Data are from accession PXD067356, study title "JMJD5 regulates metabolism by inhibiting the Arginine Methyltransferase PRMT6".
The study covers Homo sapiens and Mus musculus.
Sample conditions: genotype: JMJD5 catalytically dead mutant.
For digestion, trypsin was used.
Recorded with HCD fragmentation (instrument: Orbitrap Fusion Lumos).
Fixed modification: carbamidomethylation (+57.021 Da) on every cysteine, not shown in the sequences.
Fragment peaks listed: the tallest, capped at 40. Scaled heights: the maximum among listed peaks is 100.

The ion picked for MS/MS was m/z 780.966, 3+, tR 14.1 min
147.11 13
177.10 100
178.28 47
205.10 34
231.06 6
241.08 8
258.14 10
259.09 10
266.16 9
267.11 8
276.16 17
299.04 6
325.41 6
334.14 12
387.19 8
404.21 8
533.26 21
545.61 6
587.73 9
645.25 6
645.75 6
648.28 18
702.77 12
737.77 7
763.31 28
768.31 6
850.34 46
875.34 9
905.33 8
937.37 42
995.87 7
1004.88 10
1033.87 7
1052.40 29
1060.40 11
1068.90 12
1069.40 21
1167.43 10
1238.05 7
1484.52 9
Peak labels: [(147.11, "y1"), (177.10, "a2"), (205.10, "b2"), (231.06, "internal-DD"), (241.08, "internal-EE-H2O"), (258.14, "y2-H2O"), (259.09, "internal-EE"), (266.16, "internal-HK"), (267.11, "internal-EH"), (276.16, "y2"), (334.14, "b3"), (387.19, "y3-NH3"), (404.21, "y3"), (533.26, "y4"), (587.73, "b10²⁺"), (645.25, "b11²⁺"), (648.28, "y5"), (702.77, "b12²⁺"), (763.31, "y6"), (850.34, "y7"), (875.34, "y15²⁺"), (937.37, "y8"), (995.87, "y17-NH3²⁺"), (1052.40, "y9"), (1060.40, "y18-NH3²⁺"), (1068.90, "y18²⁺"), (1069.40, "y18²⁺ M+1"), (1167.43, "y10"), (1484.52, "y13")]
Sequences that fit: {"GFEEEHKDSDDDSSDDEQEK": "high"}
Mods: none
Formula: C92H133N25O47
Monoisotopic mass: 2339.8786 Da
Precursor neutral mass: 2339.876 Da